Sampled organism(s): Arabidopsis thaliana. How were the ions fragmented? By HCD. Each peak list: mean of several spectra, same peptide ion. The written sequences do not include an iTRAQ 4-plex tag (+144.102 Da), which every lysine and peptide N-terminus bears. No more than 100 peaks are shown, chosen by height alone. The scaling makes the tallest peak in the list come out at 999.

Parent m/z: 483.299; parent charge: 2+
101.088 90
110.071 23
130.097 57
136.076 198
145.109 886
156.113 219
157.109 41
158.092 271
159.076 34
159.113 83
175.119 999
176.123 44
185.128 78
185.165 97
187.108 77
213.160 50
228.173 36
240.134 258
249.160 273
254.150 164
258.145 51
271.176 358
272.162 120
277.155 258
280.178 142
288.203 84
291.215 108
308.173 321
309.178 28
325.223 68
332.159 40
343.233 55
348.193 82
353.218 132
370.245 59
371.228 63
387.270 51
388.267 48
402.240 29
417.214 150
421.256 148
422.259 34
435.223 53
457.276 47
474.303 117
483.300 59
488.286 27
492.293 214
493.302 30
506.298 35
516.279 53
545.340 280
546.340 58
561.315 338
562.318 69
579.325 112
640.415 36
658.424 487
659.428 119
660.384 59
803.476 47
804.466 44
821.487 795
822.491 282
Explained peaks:
175.12: y1 +R
288.20: y2 +I
387.27: y3 +V
474.30: y4 +S
545.34: y5 +A
658.42: y6 +L
308.17: b1 +Y
421.26: b2 +L
492.29: b3 +A
579.33: b4 +S
157.11: y1-H2O
158.09: y1-NH3
271.18: y2-NH3
370.25: y3-NH3
457.28: y4-NH3
640.42: y6-H2O
561.32: b4-H2O
660.38: b5-H2O
280.18: a1
483.30: parent^2
159.08: internal-AS
159.11: internal-SV-CO
185.13: internal-LA
185.17: internal-VI-CO
187.11: internal-SV
213.16: internal-VI
240.13: internal-ASV-H2O
254.15: internal-LAS-H2O
258.15: internal-ASV
272.16: internal-LAS
371.23: internal-LASV
136.08: Imm-Y
145.11: cleaved tag
176.12: y1 isotope
309.18: b1 isotope
422.26: b2 isotope
493.30: b3 isotope
546.34: y5 isotope
562.32: b4-H2O isotope
659.43: y6 isotope
Top candidate: YLASVIR
Match probability: 99%
Chemical formula: C42[13C]3H76N11[15N]O11 | Backbone bonds with an ion: 6 of 6 | Protein match: Ferredoxin--nitrite reductase, chloroplastic (NIR1, Q39161) | Location: 147-153 | Residues whose order the peaks leave open: none